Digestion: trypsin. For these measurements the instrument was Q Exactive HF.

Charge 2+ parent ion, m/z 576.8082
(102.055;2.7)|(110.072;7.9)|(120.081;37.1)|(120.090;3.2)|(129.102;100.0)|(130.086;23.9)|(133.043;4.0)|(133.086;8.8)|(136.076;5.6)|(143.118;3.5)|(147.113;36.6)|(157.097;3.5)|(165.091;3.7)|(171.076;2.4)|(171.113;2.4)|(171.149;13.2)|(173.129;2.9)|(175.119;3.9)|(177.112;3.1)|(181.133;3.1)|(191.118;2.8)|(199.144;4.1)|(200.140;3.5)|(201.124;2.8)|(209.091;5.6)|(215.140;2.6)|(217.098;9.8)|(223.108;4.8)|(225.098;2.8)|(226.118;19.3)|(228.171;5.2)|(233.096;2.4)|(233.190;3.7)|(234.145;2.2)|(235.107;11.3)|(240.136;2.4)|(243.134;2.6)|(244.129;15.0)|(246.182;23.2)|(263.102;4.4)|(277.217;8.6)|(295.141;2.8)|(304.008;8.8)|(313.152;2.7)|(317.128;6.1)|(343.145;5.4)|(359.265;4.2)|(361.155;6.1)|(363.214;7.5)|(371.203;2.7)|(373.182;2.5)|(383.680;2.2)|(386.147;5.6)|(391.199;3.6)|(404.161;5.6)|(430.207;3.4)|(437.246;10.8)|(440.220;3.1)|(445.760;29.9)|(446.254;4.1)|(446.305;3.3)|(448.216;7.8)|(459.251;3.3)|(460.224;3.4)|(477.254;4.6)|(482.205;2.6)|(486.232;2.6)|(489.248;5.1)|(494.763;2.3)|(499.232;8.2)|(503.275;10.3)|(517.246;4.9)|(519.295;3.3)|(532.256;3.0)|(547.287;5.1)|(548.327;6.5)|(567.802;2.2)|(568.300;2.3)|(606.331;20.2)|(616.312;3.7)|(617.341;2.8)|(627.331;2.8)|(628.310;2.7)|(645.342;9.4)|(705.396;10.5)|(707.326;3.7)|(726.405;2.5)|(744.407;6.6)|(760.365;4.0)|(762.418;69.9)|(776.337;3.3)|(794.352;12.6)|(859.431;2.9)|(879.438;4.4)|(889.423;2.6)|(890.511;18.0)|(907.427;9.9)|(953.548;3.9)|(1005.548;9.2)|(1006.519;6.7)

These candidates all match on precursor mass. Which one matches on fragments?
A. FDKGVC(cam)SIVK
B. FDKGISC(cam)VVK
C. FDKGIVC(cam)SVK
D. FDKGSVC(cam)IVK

Answer A: FDKGVC(cam)SIVK.

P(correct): 0.99
Fragment annotation:
120.08: imm(F)
129.10: y(1)-H2O
130.09: y(1)-NH3
133.04: imm(C(cam))
147.11: y(1)
157.10: int(GV)
173.13: int(SI-CO)
201.12: int(SI)
228.17: y(2)-H2O
235.11: a(2)
244.13: int(DK)
246.18: y(2)
263.10: b(2)
317.13: int(GVC(cam))
343.15: int(C(cam)SI-H2O)
359.27: y(3)
361.16: int(C(cam)SI)
373.18: b(3)-H2O
391.20: b(3)
404.16: int(GVC(cam)S)
430.21: b(4)-H2O
437.25: y(8)-NH3 2+
445.76: y(8) 2+
446.31: y(4)
448.22: b(4)
460.22: int(VC(cam)SI)
494.76: y(9)-NH3 2+
503.28: y(9) 2+
519.30: a(5)
547.29: b(5)
567.80: p-H2O 2+
568.30: p-NH3 2+
606.33: y(5)
705.40: y(6)
707.33: b(6)
744.41: y(7)-H2O
762.42: y(7)
776.34: b(7)-H2O
794.35: b(7)
879.44: a(8)
889.42: b(8)-H2O
890.51: y(8)
907.43: b(8)
1005.55: y(9)
1006.52: b(9)